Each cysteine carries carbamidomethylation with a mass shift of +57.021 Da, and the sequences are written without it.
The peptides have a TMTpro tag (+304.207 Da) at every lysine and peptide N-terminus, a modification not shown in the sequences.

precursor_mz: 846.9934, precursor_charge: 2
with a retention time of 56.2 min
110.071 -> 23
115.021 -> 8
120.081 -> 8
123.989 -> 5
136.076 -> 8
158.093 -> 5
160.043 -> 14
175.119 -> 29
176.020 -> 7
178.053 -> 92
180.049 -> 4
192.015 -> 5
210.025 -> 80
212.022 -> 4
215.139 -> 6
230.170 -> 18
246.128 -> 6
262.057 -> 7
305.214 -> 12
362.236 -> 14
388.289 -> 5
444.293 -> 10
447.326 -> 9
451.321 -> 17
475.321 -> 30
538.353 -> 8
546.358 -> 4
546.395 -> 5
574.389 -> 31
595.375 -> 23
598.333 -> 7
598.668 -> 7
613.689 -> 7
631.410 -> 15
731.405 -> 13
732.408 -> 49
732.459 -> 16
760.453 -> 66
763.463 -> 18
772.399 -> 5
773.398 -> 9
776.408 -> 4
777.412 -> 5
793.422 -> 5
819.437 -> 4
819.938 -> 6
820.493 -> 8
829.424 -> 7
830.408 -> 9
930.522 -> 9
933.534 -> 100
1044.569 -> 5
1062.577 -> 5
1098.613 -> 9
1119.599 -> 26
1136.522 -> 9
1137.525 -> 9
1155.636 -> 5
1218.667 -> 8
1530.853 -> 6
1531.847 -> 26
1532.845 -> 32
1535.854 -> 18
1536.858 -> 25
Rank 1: GLVGEP(ox)GPAGSK 0.90
Modified residues: oxidation on P6
Chemical formula: C62[13C]14H127N15[15N]4O23
Bond coverage: 10 of 11
Neutral mass: 1691.972 Da
Marked peaks: 451.321 (y1 +K), 538.353 (y2 +S), 595.375 (y3 +G), 763.463 (y5 +PA), 820.493 (y6 +G), 933.534 (y7 +P(ox)), 1062.577 (y8 +E), 1119.599 (y9 +G), 1218.667 (y10 +V), 362.236 (b1 +G), 475.321 (b2 +L), 574.389 (b3 +V), 631.410 (b4 +G), 760.453 (b5 +E), 930.522 (b7 +P(ox)G), 1098.613 (b9 +PA), 1155.636 (b10 +G), 1044.569 (y8-H2O), 447.326 (a2), 546.395 (a3), 732.459 (a5), 305.214 (tag ion)

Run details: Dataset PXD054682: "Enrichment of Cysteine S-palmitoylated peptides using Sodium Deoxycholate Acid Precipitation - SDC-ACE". The study's record names Acyrthosiphon pisum and Mus musculus. The study introduces SDC-ACE, an enrichment method for S-palmitoylated peptides based on their co-precipitation with sodium deoxycholate under acidic conditions. It is applied to mouse brain, to six mouse tissues compared by TMTpro labelling, and to brains of diabetic db/db mice versus wild type. Sample conditions: material: tissue membrane protein fraction (pooled TMT mix of six tissues); tmt channels: kidney, heart, brain, liver, brown adipose tissue, white adipose tissue (2 replicates each), tissue mixture; extract: SDC-ACE enriched de-palmitoylated peptides; method: TMTpro labelling, high pH RP fractionation, Orbitrap Exploris 480, HCD; fraction: high pH fraction 05. Protein cleavage by trypsin. The experiment used HCD for fragmentation.